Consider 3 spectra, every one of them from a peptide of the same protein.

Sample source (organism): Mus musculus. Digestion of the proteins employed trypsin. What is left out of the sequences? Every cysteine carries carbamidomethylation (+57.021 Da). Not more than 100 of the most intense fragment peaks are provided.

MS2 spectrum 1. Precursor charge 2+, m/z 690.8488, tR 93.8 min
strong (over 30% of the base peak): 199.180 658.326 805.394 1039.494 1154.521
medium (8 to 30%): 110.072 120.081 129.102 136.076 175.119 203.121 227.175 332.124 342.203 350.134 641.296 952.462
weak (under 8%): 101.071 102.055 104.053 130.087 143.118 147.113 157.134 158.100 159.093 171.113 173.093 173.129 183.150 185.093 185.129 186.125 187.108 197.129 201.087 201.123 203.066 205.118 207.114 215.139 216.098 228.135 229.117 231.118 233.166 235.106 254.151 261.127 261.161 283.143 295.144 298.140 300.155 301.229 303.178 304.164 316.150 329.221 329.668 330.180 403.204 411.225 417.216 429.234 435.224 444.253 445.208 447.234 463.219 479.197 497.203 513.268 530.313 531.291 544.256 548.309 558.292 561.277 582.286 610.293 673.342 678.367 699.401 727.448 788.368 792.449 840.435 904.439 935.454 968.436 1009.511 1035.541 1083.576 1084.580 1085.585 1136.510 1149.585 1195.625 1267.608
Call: IIDSFFPNGSQR
Assignment confidence: very strong, 99%
Peak identities: 101.071 (imm(Q)), 120.081 (imm(F)), 175.119 (y1), 199.180 (a2), 201.123 (int(ID-CO)), 203.066 (int(DS)), 207.114 (int(SF-CO)), 216.098 (int(SQ)), 227.175 (b2), 229.117 (int(ID)), 235.106 (int(SF)), 295.144 (int(FF)), 298.140 (int(IDS-H2O)), 303.178 (y2), 316.150 (int(IDS)), 329.668 (y6++), 332.124 (int(DSF-H2O)), 342.203 (b3), 350.134 (int(DSF)), 403.204 (y7++), 411.225 (b4-H2O), 429.234 (b4), 447.234 (y4), 463.219 (int(IDSF)), 497.203 (int(DSFF)), 558.292 (b5-H2O), 561.277 (y5), 641.296 (y6-NH3), 658.326 (y6), 788.368 (y7-NH3), 805.394 (y7), 952.462 (y8), 1039.494 (y9), 1136.510 (y10-H2O), 1154.521 (y10), 1267.608 (y11)

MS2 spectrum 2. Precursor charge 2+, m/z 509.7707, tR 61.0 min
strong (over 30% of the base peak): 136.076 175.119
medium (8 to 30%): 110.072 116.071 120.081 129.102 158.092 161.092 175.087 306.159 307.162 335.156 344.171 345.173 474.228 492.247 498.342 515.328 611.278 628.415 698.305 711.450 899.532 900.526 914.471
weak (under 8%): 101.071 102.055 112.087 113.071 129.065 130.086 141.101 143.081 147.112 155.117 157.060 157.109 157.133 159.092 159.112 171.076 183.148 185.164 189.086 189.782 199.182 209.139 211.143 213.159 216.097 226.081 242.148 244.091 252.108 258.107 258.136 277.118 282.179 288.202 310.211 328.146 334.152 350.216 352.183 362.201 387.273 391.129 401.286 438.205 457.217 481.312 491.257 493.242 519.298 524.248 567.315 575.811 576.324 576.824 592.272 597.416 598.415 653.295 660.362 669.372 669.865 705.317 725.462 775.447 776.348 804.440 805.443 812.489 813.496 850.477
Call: NEM[Oxidation]LQVLR
Assignment confidence: very strong, 99%
Peak identities: 101.071 (imm(Q)), 102.055 (imm(E)), 112.087 (imm(R-NH3)), 157.109 (y1-H2O), 158.092 (y1-NH3), 175.119 (y1), 216.097 (a2), 226.081 (b2-H2O), 244.091 (b2), 288.202 (y2), 387.273 (y3), 391.129 (b3), 515.328 (y4), 628.415 (y5), 711.450 (y6-CH4SO), 775.447 (y6)
Looks chimeric with: TSSVGGHSSQVPLLR, charge 3, m/z 508.94; its peaks: 189.086 (b2), 401.286 (y3), 498.342 (y4), 725.462 (y6), 899.532 (y8)

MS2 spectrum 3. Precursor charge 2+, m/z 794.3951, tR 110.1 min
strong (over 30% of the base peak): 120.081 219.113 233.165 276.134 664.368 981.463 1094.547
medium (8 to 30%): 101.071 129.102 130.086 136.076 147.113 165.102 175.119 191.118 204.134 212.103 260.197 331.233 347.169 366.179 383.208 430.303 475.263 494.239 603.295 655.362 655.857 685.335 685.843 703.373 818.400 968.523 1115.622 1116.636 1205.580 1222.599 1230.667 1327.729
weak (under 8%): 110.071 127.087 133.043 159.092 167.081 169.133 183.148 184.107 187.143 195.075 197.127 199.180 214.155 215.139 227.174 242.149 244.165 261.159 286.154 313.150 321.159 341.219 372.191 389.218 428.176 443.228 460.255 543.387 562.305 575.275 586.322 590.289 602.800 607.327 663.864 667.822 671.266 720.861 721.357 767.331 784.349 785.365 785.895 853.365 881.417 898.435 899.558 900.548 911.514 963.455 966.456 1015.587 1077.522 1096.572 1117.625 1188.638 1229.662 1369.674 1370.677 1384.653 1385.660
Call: FAFQLYDLDRDGK
Assignment confidence: very strong, 99%
Peak identities: 101.071 (imm(Q)), 120.081 (imm(F)), 129.102 (y1-H2O), 130.086 (y1-NH3), 136.076 (imm(Y)), 147.113 (y1), 191.118 (a2), 204.134 (y2), 214.155 (int(QL-CO)), 219.113 (b2), 242.149 (int(QL)), 276.134 (int(FQ)), 347.169 (int(AFQ)), 366.179 (b3), 389.218 (int(FQL)), 460.255 (int(AFQL)), 475.263 (y4), 494.239 (b4), 590.289 (y5), 602.800 (y10-H2O++), 603.295 (y10-NH3++), 607.327 (b5), 685.335 (y11++), 703.373 (y6), 720.861 (y12++), 721.357 (y12++ M+1), 818.400 (y7), 963.455 (y8-H2O), 981.463 (y8), 1077.522 (y9-NH3), 1094.547 (y9), 1205.580 (y10-NH3), 1222.599 (y10), 1369.674 (y11), 1370.677 (y11 M+1), 1384.653 (b11), 1385.660 (b11 M+1)
Looks chimeric with: FIPNTDDQIIVALK, charge 2, m/z 793.94; its peaks: 260.197 (y2), 261.159 (b2), 331.233 (y3), 430.303 (y4), 543.387 (y5), 899.558 (y8)

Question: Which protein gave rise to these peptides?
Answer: Calcineurin B homologous protein 2 (Chp2, Q9D869).

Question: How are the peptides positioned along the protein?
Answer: IIDSFFPNGSQR (66-77), FAFQLYDLDRDGK (118-130), NEMLQVLR (134-141).

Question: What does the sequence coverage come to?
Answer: 33 of the 196 residues, or 17%.